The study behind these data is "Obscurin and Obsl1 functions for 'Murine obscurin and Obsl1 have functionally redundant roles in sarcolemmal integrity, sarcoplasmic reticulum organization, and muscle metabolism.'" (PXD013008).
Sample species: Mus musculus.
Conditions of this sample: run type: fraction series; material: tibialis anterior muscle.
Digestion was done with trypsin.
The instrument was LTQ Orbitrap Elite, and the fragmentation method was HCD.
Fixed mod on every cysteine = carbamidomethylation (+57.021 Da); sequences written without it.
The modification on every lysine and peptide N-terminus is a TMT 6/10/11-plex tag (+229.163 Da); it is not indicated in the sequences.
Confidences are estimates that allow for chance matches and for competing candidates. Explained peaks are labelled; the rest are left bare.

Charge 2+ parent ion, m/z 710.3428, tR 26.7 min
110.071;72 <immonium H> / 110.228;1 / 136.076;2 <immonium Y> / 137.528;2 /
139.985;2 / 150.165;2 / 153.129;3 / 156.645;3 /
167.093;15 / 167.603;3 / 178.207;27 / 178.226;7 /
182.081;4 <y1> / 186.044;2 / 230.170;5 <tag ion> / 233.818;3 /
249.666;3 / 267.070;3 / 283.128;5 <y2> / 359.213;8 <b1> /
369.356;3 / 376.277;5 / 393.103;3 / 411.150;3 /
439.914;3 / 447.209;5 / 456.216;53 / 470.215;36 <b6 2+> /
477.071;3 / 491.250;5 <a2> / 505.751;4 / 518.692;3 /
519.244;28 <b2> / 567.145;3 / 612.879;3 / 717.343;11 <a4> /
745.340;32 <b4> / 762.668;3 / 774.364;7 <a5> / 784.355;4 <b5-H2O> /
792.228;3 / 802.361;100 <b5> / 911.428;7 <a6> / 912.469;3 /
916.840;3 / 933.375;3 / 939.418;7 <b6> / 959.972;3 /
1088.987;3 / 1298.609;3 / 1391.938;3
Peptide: ECPEGHVVTY [99%]
Molecular formula: C59[13C]4H95N14[15N]O20S | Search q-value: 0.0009 | Source protein: Filamin-C (Flnc, Q8VHX6) | Position in protein: 2555-2564 | Organism: Mus musculus | Measured neutral mass: 1418.671 Da | Peptide ends: one end was not made by the enzyme | Order taken from the database: P3-E4